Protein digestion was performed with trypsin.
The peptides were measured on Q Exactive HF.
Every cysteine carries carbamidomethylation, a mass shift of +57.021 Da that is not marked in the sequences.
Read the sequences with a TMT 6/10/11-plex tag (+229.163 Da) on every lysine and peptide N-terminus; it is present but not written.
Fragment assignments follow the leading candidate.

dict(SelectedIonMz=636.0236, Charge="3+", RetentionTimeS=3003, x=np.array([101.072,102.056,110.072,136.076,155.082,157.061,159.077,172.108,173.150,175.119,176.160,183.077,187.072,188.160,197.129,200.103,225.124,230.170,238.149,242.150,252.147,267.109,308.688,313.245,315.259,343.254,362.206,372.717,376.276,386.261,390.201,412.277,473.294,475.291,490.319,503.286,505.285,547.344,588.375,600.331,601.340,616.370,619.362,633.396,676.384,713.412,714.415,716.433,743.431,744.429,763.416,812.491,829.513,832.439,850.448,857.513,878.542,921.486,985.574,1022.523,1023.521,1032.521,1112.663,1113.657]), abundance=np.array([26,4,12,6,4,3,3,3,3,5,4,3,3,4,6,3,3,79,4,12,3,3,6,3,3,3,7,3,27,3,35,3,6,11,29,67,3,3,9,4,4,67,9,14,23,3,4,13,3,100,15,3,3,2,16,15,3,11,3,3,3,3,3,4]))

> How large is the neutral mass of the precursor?
1905.049 Da. Working: subtract the proton mass 1.00728 from the m/z, then multiply by 3.

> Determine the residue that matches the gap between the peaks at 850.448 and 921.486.
They sit 71.038 apart, and that matches alanine (A) (residue mass 71.037).

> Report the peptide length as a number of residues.
The peptide has 13 residues.

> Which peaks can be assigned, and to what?
  376.276 y1
  490.319 y2
  619.362 y3
  676.384 y4
  763.416 y5
  850.448 y6
  921.486 y7
  390.201 b1
  503.286 b2
  616.370 b3
  744.429 b4
  857.513 b5
  985.574 b6
  473.294 y2-NH3
  832.439 y6-H2O
  1032.521 y8-NH3
  362.206 a1
  475.291 a2
  588.375 a3
  716.433 a4
  829.513 a5
  159.077 int AS
  172.108 int QA-CO
  187.072 int GE
  200.103 int QA
  242.150 int LQ
  101.072 imm Q
  102.056 imm E
  230.170 whole tag

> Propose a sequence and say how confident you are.
CLLQIQASSGENK 0.99

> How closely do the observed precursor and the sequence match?
+4.9 ppm, based on a calculated m/z of 636.0205.